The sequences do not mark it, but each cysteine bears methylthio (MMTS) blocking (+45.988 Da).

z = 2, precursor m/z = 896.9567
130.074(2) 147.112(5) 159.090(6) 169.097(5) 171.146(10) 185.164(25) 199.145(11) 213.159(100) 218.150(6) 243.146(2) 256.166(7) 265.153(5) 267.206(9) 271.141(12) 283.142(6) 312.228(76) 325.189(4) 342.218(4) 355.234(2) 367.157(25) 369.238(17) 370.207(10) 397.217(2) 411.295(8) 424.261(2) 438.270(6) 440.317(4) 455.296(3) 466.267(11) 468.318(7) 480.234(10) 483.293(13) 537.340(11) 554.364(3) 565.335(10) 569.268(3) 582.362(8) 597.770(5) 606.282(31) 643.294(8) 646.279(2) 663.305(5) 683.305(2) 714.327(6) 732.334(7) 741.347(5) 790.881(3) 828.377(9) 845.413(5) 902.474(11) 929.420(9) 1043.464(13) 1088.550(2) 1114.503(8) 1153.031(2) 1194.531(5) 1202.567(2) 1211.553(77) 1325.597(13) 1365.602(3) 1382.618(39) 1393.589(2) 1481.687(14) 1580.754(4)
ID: VLVVGNPANTNAYICAK
Conf.: 0.99
PTMs: only the fixed ones
Formula: C78H129N21O23S2
Error: -1.3 ppm
Bond coverage: 14 of 16
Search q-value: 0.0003
Protein: Malate dehydrogenase (HPBE_LOCUS15304, A0A3P8B629)
Peak identities: 147.112: y1 | 169.097: int. PA | 185.164: a2 | 199.145: int. VV | 213.159: b2 | 218.150: y2 | 256.166: int. VVG | 271.141: int. VGN | 283.142: int. NPA | 312.228: b3 | 370.207: int. VVGN | 411.295: b4 | 468.318: b5 | 480.234: y4 | 554.364: a6 | 565.335: b6-NH3 | 569.268: int. PANTNA | 582.362: b6 | 597.770: y11-NH3++ | 606.282: y11++ | 643.294: y5 | 663.305: y12++ | 683.305: y13-NH3++ | 714.327: y6 | 732.334: y14-H2O++ | 741.347: y14++ | 790.881: y15++ | 828.377: y7 | 929.420: y8 | 1043.464: y9 | 1114.503: y10 | 1194.531: y11-NH3 | 1211.553: y11 | 1325.597: y12 | 1365.602: y13-NH3 | 1382.618: y13 | 1481.687: y14 | 1580.754: y15

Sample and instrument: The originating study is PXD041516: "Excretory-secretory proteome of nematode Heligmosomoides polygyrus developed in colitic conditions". Material from Heligmosomoides polygyrus bakeri was analysed. Experimental condition: material: excretory-secretory products; time: L4 stage (6 days post infection). Enzymatic digestion was performed using trypsin. Measurements were performed with LTQ Orbitrap Elite as the instrument.